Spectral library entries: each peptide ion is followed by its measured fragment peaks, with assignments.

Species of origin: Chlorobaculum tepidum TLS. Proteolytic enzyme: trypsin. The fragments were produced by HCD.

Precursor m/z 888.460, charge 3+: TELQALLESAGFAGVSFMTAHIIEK
* 185.129,19 int(AL)
* 185.408,11
* 186.087,24
* 191.235,10
* 200.103,12 int(QA)
* 200.204,10
* 203.102,59 a2
* 209.101,11 int(AH)
* 213.087,12 b2-H2O
* 215.138,15 int(EL-CO)
* 231.097,100 b2
* 242.149,39 int(LQ)
* 243.134,22 int(EL)
* 267.756,12
* 270.110,15
* 276.134,18 int(AGF)
* 282.537,12
* 297.155,13
* 310.119,12
* 313.186,25 int(LQA)
* 341.182,13
* 344.181,25 b3
* 360.642,15
* 389.241,15 y3
* 395.158,14
* 501.209,12
* 502.327,15 y4
* 525.268,16 b5-H2O
* 543.276,16 b5
* 638.350,13 y11++
* 639.382,26 y5
* 710.418,16 y6
* 788.377,31
* 811.474,21 y7
* 942.509,20 y8
* 944.460,15
* 1001.824,14
* 1030.498,13
* 1070.587,20
* 1089.574,20 y9
* 1176.608,61 y10
* 1332.693,54 y12
* 1403.738,37 y13
* 1607.821,24 y15
* 1829.710,16
* 1853.068,15
Probability: 0.99

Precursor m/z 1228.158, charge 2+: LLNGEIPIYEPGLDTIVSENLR
* 183.149,7 int(IP-CO)
* 199.180,6 a2
* 201.772,4
* 211.144,8 int(IP)
* 227.102,4 int(EP)
* 227.175,7 b2
* 228.134,3 int(LN)
* 244.165,15
* 284.087,3
* 300.156,4 int(GEI)
* 301.114,17 int(NGE)
* 341.145,15
* 341.218,4 b3
* 351.166,4
* 357.250,4
* 369.177,7
* 379.161,5
* 397.172,12
* 402.246,4 y3
* 414.198,17 int(LNGE)
* 482.204,6
* 482.259,7
* 487.183,5
* 503.251,7 int(PIYE)
* 504.209,14
* 510.255,6 b5-NH3
* 527.283,14 b5
* 561.339,6
* 595.344,7
* 618.321,7 y5
* 639.278,9
* 667.268,7
* 680.303,5
* 691.272,9
* 707.266,4
* 708.298,11
* 717.389,3 y6
* 724.294,4
* 724.405,4
* 804.356,8
* 821.377,7
* 826.339,6
* 838.453,3
* 839.443,5
* 843.367,15
* 854.335,15
* 871.359,16
* 931.520,23 y8
* 939.424,6
* 956.451,19
* 967.420,15
* 984.444,26
* 1002.225,5
* 1002.362,4
* 1046.549,4 y9
* 1064.542,4
* 1216.651,5 y11
* 1313.706,74 y12
* 1424.734,4 y13-H2O
* 1442.749,16 y13
* 1605.808,19 y14
* 1712.941,3
* 1797.923,5 y16-H2O
* 1815.947,100 y16
Probability: 0.99

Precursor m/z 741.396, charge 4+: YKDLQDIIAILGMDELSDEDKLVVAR
* 184.219,13
* 185.129,14 int(IA)
* 197.129,12
* 199.180,16 int(II-CO)
* 201.123,22 int(LS)
* 203.525,10
* 211.144,13
* 215.139,13
* 221.129,20
* 227.175,11 int(II)
* 230.077,12
* 235.144,15
* 245.077,14 int(DE)
* 246.156,19 y2
* 249.123,13
* 299.062,30
* 300.156,19
* 315.671,12
* 343.162,26
* 359.029,23
* 390.027,11
* 444.292,18 y4
* 513.266,15
* 611.785,13
* 622.844,23 y11++
* 660.367,16
* 671.450,13
* 685.472,26 y6
* 687.369,27 y12++
* 696.274,13
* 728.362,18
* 744.881,35 y13++
* 763.359,26 b6
* 801.504,13
* 810.404,35 y14++
* 824.437,12
* 831.932,12
* 838.911,100 y15++
* 841.442,19
* 876.447,45 b7
* 886.443,19 y16-H2O++
* 895.453,37 y16++
* 929.550,26 y8
* 972.409,12
* 972.517,13
* 989.527,30 b8
* 1003.098,17
* 1010.705,13
* 1030.496,13
* 1044.563,33 y9
* 1060.567,49 b9
* 1131.599,62 y10
* 1173.652,26 b10
* 1244.680,28 y11
* 1262.154,13
* 1409.119,13
* 1438.287,15
Probability: 0.90

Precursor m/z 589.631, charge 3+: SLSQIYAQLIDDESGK
* 197.128,11
* 199.180,15
* 201.123,42 b2
* 204.134,18 y2
* 216.097,34 int(SQ)
* 229.129,9
* 233.164,15
* 235.108,13 int(YA)
* 242.149,17 int(QI)
* 258.144,10
* 261.160,9
* 268.167,10
* 276.135,12
* 276.265,9
* 277.155,13 int(IY)
* 291.166,38 y3
* 313.189,10 int(AQL)
* 314.208,13
* 320.955,10
* 329.182,18 int(LSQ)
* 355.897,10
* 359.171,17
* 363.167,16 int(YAQ)
* 377.183,11
* 398.202,16 b4-H2O
* 416.215,11 b4
* 420.210,21 y4
* 456.286,12
* 472.254,15
* 476.250,13 int(QIYA)
* 529.299,17 b5
* 535.236,26 y5
* 640.286,15
* 650.263,100 y6
* 707.709,11
* 709.842,11
* 763.347,98 y7
* 876.432,58 y8
* 926.605,11
* 940.563,12
* 1238.588,19 y11
* 1347.755,11
Probability: 0.99